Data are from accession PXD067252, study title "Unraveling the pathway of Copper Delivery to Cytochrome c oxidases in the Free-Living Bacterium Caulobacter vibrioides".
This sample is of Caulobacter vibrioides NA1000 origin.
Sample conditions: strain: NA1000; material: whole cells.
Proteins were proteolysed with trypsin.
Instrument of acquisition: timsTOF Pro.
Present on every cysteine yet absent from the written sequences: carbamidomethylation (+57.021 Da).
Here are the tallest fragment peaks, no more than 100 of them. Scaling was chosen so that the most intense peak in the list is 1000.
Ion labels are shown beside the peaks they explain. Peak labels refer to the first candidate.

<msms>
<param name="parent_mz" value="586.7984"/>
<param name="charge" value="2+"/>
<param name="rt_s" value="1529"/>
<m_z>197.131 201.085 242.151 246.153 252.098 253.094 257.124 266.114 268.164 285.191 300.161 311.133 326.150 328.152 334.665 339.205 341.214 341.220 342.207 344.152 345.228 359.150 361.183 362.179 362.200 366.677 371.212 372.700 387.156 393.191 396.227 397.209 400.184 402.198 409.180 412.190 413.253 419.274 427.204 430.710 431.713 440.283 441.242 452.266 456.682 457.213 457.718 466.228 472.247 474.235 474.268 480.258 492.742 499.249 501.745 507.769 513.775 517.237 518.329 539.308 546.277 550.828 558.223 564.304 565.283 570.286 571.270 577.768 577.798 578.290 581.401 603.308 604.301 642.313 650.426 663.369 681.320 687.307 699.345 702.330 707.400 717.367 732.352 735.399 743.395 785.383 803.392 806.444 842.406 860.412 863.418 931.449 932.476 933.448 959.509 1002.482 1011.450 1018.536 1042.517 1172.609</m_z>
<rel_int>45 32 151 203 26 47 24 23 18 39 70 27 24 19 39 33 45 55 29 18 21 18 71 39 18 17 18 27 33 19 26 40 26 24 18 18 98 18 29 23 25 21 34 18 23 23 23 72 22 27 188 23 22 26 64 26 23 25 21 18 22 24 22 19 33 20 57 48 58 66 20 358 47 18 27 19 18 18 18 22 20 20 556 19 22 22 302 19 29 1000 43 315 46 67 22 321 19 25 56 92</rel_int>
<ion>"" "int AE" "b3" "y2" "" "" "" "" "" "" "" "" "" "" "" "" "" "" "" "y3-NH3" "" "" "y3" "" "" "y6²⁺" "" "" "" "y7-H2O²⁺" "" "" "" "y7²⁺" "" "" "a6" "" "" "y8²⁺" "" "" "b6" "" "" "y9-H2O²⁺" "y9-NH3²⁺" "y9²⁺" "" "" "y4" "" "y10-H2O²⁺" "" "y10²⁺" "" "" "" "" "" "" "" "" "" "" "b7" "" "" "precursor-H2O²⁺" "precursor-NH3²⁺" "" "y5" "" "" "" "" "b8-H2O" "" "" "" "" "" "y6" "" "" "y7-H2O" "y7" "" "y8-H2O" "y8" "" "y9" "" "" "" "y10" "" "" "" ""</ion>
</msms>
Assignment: GLAAGAEEIDAR, 0.99
Elemental formula: C48H81N15O19
Calculated mass: 1171.5833 Da
Share of listed intensity explained: 66%
Organism: Caulobacter vibrioides
Precursor neutral mass: 1171.582 Da